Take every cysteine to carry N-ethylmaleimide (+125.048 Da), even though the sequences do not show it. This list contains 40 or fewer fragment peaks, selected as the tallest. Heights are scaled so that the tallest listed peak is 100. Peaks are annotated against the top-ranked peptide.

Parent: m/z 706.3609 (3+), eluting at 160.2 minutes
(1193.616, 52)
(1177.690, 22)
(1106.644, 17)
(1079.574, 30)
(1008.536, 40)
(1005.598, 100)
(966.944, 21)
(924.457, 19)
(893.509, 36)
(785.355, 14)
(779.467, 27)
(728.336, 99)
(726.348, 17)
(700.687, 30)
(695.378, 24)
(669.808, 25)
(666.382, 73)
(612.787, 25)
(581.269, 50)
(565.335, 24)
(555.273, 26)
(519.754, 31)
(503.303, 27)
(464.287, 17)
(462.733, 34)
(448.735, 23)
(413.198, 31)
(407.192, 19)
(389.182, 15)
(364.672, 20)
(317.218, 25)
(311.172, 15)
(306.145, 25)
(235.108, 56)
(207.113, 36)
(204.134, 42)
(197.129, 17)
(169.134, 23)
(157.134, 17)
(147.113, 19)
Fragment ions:
147.11  y1
204.13  y2
317.22  y3
464.29  y4
565.34  y5
666.38  y6
779.47  y7
893.51  y8
1008.54  y9
1079.57  y10
1193.62  y11
695.38  y13 2+
581.27  b5
728.34  b6
364.67  b6 2+
413.20  b7 2+
924.46  b8
462.73  b8 2+
519.75  b9 2+
555.27  b10 2+
612.79  b11 2+
669.81  b12 2+
726.35  b13 2+
700.69  precursor-NH3 3+
169.13  internal-PV-CO
197.13  internal-PV
311.17  internal-PVN
Proposed sequence: KEGEHFPVNADNLTTFLGK, 99%
Share of listed intensity explained: 69% | Protein: Lon protease homolog, mitochondrial (Lon, Q7KUT2) | Position in protein: 771-789 | Species: Drosophila melanogaster | Residues whose order the peaks leave open: K1-H5
Likely also present: YAATPYLLTAVTK, 2+, precursor 706.40. Ions: b2 235.11, b3 306.15, b4 407.19, y9 1005.60, y10 1106.64, y11 1177.69

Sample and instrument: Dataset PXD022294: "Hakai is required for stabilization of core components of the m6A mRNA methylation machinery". Sample from Drosophila melanogaster. Experimental condition: strain: S2R+; material: cells; genotype: control knockdown (lacZ dsRNA). Digested with trypsin. Data were collected with HCD fragmentation on Q Exactive Plus.